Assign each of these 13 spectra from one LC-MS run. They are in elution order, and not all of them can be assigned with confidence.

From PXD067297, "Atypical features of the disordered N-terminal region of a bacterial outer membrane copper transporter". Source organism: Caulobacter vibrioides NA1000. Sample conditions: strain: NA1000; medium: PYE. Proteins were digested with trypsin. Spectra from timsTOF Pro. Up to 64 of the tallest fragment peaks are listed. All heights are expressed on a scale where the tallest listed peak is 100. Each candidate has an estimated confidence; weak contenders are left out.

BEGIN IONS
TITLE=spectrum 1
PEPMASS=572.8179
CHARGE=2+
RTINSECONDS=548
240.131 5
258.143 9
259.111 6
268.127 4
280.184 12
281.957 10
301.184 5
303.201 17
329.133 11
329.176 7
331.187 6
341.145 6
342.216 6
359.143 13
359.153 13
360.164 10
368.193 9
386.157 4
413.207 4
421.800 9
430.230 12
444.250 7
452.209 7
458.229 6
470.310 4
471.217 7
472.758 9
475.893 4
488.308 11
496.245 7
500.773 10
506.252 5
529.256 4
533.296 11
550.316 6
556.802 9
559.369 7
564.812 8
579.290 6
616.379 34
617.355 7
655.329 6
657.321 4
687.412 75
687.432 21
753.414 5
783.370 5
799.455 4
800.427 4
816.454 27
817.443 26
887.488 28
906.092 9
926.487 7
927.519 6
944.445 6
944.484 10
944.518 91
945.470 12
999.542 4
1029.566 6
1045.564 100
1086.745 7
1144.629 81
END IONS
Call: VTGAEAGAK[Carbamidomethyl]GVK
Conf.: more likely than not
Fragment assignments:
ion	m/z
b3-H2O	240.131
b3	258.143
a4	301.184
y3	303.201
b4	329.176
internal-TGAE	359.153
b9-NH3(2+)	413.207
a5	430.230
y9(2+)	444.250
b5	458.229
y4-H2O	470.310
y10(2+)	472.758
b6	529.256
y6	616.379
b8	657.321
y7	687.412
y8	816.454
y9	887.488
y10-H2O	926.487
y10	944.518
y11	1045.564
prec	1144.629

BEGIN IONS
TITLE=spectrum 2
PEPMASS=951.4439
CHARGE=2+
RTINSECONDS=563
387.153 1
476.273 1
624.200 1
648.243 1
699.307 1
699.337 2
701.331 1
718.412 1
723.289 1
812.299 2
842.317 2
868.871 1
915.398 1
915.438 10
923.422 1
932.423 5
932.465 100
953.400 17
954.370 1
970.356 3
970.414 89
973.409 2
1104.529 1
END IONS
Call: unidentified

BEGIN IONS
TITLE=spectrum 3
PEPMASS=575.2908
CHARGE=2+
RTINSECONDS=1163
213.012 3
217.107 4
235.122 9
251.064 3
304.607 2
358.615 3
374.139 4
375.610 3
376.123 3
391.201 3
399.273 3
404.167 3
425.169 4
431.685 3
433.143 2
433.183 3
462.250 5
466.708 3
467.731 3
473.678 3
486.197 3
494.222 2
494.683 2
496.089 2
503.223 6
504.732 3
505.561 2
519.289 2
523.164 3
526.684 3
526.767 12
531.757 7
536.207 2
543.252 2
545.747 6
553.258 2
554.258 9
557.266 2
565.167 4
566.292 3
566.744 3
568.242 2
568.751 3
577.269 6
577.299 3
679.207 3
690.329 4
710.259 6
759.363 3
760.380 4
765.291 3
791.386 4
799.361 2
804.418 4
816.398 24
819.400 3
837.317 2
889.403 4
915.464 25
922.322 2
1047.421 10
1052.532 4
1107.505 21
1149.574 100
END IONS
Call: PHVGADNVAGGR
Conf.: almost certain
Modified residues: none; Mass error: -1.4 ppm; Share of listed intensity explained: 50%; Order not shown by the fragments: N7-R12
Fragment assignments:
ion	m/z
b2-H2O	217.107
b2	235.122
b5	462.250
y11(2+)	526.767
prec-H2O(2+)	566.292
b6	577.269
y8	759.363
y9-NH3	799.361
y9	816.398
y10	915.464
y11	1052.532
prec	1149.574

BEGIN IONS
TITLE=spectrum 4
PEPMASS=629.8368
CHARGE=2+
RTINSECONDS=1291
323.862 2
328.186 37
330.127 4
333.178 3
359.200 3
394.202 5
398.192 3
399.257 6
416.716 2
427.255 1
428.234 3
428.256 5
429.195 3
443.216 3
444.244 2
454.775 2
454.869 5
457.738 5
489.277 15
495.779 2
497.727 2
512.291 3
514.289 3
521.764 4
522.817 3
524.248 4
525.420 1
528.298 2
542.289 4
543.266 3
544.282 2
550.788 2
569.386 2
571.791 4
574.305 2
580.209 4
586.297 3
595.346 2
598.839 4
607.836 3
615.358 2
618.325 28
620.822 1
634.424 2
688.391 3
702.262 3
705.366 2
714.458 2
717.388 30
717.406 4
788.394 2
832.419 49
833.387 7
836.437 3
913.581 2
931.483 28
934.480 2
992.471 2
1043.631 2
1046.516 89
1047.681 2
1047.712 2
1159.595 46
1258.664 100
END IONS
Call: VLDVDVEK[Carbamidomethyl]ER
Conf.: more likely than not
Fragment assignments:
ion	m/z
b3	328.186
internal-DVD	330.127
y5(2+)	359.200
y6(2+)	416.716
b4	427.255
internal-LDVD	443.216
y7-NH3(2+)	457.738
y3	489.277
a5	514.289
b5	542.289
y9-NH3(2+)	571.791
y4	618.325
prec-H2O(2+)	620.822
y5	717.388
y6	832.419
y7	931.483
y8	1046.516
y9	1159.595
prec	1258.664

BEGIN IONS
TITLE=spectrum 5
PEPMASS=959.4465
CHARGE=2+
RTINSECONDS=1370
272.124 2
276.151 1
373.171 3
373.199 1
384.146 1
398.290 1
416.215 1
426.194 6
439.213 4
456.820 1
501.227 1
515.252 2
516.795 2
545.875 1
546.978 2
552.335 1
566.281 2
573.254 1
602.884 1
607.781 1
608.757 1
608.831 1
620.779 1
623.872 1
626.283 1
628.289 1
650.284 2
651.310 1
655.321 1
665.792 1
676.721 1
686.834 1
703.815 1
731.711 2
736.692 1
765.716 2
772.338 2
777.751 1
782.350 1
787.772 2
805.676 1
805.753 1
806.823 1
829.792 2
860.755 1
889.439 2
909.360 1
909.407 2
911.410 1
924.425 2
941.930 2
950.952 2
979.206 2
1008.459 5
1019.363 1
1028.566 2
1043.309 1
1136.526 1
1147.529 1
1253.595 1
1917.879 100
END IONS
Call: AEATAAGAEHVGADDLYEK
Conf.: highly likely
Modified residues: none; Mass error: +1.7 ppm; Share of listed intensity explained: 66%; Order not shown by the fragments: A1-A3, G7-E9, G12-A13, D15-L16, E18-K19
Fragment assignments:
ion	m/z
b3	272.124
y2	276.151
b4	373.171
b5-H2O	426.194
y3	439.213
b6	515.252
b14(2+)	626.283
b9	772.338
y6	782.350
b10	909.407
b11	1008.459
b13	1136.526
prec	1917.879

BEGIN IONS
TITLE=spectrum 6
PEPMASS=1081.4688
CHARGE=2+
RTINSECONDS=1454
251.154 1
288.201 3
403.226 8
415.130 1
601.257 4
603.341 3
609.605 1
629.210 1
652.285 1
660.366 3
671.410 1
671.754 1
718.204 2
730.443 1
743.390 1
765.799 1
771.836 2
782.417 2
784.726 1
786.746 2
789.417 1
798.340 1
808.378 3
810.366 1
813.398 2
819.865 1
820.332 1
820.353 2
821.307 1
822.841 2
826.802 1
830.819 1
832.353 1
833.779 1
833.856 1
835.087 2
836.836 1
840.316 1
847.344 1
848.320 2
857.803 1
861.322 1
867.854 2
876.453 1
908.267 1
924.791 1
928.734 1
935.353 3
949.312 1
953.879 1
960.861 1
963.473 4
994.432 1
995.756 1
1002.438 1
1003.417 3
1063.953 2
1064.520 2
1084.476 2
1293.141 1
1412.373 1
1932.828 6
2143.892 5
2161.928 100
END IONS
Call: SAAADGQSC[Carbamidomethyl]SYTSSEGTVDLR
Conf.: almost certain
Modified residues: carbamidomethylation on C9; Mass error: +0.0 ppm; Share of listed intensity explained: 65%; Order not shown by the fragments: S1-A2, A4-Q7, S8-C9, T17-V18, L20-R21
Fragment assignments:
ion	m/z
y2	288.201
y3	403.226
b7	601.257
y5	603.341
y6	660.366
y7	789.417
b9	848.320
y8	876.453
b10	935.353
y9	963.473
y19(2+)	1002.438
y10	1064.520
y18	1932.828
prec	2161.928

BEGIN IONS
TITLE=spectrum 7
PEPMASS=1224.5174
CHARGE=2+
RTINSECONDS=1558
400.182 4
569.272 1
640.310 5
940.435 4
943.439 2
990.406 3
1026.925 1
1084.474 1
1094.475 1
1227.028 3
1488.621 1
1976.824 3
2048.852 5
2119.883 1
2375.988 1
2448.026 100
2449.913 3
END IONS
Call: AGEAAPAAAETPAEEAPAAETEEGEG with a sodium ion in place of a proton (+21.982 Da) (unlocalised)
Conf.: about even
Fragment assignments:
ion	m/z
b5	400.182
b11	940.435
y21	2048.852
y22	2119.883
prec	2448.026

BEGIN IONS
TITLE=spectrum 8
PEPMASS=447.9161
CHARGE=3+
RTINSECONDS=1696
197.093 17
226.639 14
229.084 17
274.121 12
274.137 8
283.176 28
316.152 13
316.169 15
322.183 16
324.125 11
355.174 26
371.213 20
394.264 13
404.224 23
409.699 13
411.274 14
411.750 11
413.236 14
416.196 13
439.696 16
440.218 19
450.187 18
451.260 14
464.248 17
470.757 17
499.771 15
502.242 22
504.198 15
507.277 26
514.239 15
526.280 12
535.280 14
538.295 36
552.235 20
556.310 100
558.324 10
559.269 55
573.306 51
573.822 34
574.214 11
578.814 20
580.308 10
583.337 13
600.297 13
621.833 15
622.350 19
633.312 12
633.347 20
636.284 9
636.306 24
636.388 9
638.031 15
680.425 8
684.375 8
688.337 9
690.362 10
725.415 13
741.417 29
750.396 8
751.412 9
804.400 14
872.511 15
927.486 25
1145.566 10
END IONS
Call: VPFAWGKPGKPAS
Conf.: almost certain
Modified residues: none; Mass error: +1.8 ppm; Share of listed intensity explained: 36%; Order not shown by the fragments: G6-K7, P8-G9, A12-S13
Fragment assignments:
ion	m/z
y3	274.137
internal-GKP	283.176
y8(2+)	371.213
internal-PGKPA	451.260
y9(2+)	464.248
b9(2+)	470.757
y10(2+)	499.771
internal-PFAW	502.242
b10-NH3(2+)	526.280
y6-H2O	538.295
y6	556.310
y11(2+)	573.306
b11(2+)	583.337
y12(2+)	621.833
y8	741.417
y9	927.486

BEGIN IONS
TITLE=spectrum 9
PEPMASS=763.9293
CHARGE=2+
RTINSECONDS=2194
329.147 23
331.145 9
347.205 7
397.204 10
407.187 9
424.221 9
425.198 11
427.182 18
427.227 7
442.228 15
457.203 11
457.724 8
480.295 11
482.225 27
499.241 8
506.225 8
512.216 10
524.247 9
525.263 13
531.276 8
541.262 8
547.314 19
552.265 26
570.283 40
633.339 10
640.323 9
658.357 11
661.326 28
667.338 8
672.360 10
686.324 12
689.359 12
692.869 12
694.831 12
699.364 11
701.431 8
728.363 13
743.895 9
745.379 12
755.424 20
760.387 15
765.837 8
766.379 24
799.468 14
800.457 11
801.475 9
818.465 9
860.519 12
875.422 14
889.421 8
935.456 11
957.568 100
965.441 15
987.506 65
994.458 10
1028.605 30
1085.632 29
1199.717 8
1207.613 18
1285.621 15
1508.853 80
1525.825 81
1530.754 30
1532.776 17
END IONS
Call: QAEIGAPIVTTVATR
Conf.: almost certain
Modified residues: none; Mass error: -1.5 ppm; Share of listed intensity explained: 31%; Order not shown by the fragments: Q1-E3, I8-T10, T11-V12, A13-R15
Fragment assignments:
ion	m/z
b3	329.147
y3	347.205
b4-H2O	424.221
b4-NH3	425.198
b4	442.228
b5-NH3	482.225
b5	499.241
y5	547.314
b6	570.283
b7	667.338
prec-NH3(2+)	755.424
y8	860.519
y9	957.568
y10	1028.605
y11	1085.632

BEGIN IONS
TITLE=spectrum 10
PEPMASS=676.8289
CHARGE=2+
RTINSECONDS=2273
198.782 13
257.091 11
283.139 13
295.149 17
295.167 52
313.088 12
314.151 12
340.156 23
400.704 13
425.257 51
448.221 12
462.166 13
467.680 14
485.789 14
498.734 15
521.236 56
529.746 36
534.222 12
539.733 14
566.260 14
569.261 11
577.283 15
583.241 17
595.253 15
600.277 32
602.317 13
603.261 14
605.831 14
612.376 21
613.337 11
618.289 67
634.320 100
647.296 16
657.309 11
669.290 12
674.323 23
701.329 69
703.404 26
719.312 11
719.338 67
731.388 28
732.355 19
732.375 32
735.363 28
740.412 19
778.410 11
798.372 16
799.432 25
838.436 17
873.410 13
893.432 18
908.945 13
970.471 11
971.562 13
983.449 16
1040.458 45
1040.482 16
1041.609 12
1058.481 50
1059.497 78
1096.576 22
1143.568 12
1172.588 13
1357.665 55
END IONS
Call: APNTSFTPGQGLY
Conf.: more likely than not
Fragment assignments:
ion	m/z
b3	283.139
y2	295.167
b6-H2O	600.277
b6	618.289
y6	634.320
b7-H2O	701.329
b7	719.338
y7	735.363
b8-H2O	798.372
b9	873.410
b10-H2O	983.449
b11-H2O	1040.482
b11	1058.481

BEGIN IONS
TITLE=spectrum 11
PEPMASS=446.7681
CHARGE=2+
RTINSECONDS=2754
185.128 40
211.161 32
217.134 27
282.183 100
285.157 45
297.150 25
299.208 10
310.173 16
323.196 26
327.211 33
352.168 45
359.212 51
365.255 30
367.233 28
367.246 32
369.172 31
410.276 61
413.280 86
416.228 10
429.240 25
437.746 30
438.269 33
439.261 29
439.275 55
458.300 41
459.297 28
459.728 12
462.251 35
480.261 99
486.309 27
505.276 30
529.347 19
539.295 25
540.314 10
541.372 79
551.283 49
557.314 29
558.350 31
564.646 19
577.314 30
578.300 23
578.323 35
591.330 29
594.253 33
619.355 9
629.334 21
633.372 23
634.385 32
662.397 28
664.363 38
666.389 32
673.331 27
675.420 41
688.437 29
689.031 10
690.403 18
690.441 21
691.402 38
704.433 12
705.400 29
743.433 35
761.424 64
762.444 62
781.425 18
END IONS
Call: GFFKPLAI
Conf.: almost certain
Modified residues: none; Mass error: -0.2 ppm; Share of listed intensity explained: 35%; Order not shown by the fragments: G1-F2
Fragment assignments:
ion	m/z
y2-H2O	185.128
internal-PLA	282.183
b3	352.168
internal-KPLA	410.276
y4	413.280
b4-H2O	462.251
b4	480.261
internal-FKPL	486.309
y5	541.372
b5	577.314
y6	688.437
b6	690.403
b7-H2O	743.433
b7	761.424

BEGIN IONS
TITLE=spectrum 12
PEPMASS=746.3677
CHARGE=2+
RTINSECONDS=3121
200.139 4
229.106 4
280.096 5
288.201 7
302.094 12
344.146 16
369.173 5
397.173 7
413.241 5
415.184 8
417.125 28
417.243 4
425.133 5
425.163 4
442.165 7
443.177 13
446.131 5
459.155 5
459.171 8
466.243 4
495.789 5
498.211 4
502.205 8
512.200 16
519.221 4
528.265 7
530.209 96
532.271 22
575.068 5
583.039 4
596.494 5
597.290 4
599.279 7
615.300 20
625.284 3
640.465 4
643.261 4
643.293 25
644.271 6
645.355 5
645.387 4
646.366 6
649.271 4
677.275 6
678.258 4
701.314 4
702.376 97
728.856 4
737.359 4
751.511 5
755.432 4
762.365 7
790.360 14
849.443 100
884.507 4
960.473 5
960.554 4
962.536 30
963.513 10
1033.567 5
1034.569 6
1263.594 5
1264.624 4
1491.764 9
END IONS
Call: DLDDAIFGIDEIR
Conf.: almost certain
Modified residues: none; Mass error: -3.0 ppm; Share of listed intensity explained: 66%; Order not shown by the fragments: D1-D3, I12-R13
Fragment assignments:
ion	m/z
y2	288.201
b3	344.146
internal-LDDA	415.184
y3	417.243
b4	459.171
b5-H2O	512.200
b5	530.209
y4	532.271
a6	615.300
b6-H2O	625.284
b6	643.293
y5	645.355
y6	702.376
prec-H2O(2+)	737.359
a7	762.365
b7	790.360
y7	849.443
b9	960.473
y8	962.536
y9	1033.567
y9 M+1	1034.569

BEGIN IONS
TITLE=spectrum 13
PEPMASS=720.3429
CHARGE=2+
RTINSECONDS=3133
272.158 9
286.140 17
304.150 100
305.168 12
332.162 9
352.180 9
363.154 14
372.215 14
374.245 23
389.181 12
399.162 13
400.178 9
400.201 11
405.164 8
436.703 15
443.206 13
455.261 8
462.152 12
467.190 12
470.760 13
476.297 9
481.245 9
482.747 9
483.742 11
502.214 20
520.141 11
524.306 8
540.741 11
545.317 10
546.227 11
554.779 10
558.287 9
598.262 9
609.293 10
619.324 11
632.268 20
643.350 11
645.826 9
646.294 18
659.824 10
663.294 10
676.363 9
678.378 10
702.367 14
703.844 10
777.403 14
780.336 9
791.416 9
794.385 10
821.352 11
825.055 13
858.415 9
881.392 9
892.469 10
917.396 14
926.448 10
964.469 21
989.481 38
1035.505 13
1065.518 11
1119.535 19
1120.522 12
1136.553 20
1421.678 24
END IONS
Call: ILFMNTGPDFPTS
Conf.: about even
Fragment assignments:
ion	m/z
y3-H2O	286.140
y3	304.150
b3	374.245
b5	619.324
y6	663.294
b6-H2O	702.367
b7	777.403
y8	821.352
y9-H2O	917.396
b9	989.481
b10-NH3	1119.535
b10	1136.553